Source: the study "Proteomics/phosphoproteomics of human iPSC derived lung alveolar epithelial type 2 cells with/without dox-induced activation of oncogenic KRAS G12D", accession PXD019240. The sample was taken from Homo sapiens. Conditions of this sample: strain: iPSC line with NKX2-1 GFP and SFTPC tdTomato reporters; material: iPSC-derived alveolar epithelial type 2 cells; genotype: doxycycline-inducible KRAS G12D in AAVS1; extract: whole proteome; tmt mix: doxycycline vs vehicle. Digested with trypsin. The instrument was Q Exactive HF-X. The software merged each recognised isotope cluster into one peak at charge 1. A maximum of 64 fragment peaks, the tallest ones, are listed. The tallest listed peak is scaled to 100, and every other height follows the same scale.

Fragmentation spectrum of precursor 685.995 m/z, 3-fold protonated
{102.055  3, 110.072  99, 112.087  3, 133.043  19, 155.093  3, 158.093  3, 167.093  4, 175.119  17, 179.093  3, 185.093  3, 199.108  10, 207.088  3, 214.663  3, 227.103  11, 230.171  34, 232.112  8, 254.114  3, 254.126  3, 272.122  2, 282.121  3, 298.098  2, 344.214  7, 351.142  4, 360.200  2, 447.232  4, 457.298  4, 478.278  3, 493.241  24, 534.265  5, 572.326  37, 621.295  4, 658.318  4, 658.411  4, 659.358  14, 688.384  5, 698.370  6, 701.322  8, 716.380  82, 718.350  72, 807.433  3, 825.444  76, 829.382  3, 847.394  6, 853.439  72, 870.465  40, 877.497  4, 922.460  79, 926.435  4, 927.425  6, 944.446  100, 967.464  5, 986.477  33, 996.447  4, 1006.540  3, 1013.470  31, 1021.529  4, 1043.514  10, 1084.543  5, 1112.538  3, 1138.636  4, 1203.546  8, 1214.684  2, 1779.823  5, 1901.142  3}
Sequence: (tmt)-NLDSGHC(cam)VPEPSSSGQR, probability 99%
Mods: a TMT 6/10/11-plex tag on the N-terminus and carbamidomethylation on C7 | Chemical formula: C80[13C]4H135N26[15N]O31S | Calculated mass: 2054.9643 Da | Explained intensity: 76% | Bonds covered: 15 of 16 | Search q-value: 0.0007 | Protein match: Protein PRRC2A (PRRC2A, P48634) | Protein positions: 1815-1831 | Species: Homo sapiens | Observed mass: 2054.963 Da | Order not shown by the fragments: G15-Q16
Fragment matches: 102.055 immonium E | 110.072 immonium H | 112.087 immonium R-NH3 | 133.043 immonium C(cam) | 158.093 y(1)-NH3 | 175.119 y(1) | 185.093 int. PS | 199.108 int. PE-CO | 227.103 int. PE | 230.171 tag ion | 254.114 int. PSS-H2O | 272.122 int. PSS | 282.121 int. SGH | 298.098 int. HC(cam) | 344.214 b(1) | 360.200 y(3) | 447.232 y(4) | 457.298 b(2) | 534.265 y(5) | 572.326 b(3) | 621.295 y(6) | 659.358 b(4) | 688.384 a(5) | 698.370 b(5)-H2O | 701.322 y(7)-NH3 | 716.380 b(5) | 718.350 y(7) | 825.444 a(6) | 829.382 y(8)-H2O | 847.394 y(8) | 853.439 b(6) | 926.435 y(9)-H2O | 927.425 y(9)-NH3 | 944.446 y(9) | 996.447 b(7)-NH3 | 1013.470 b(7) | 1043.514 y(10) | 1084.543 a(8) | 1112.538 b(8) | 1203.546 y(11)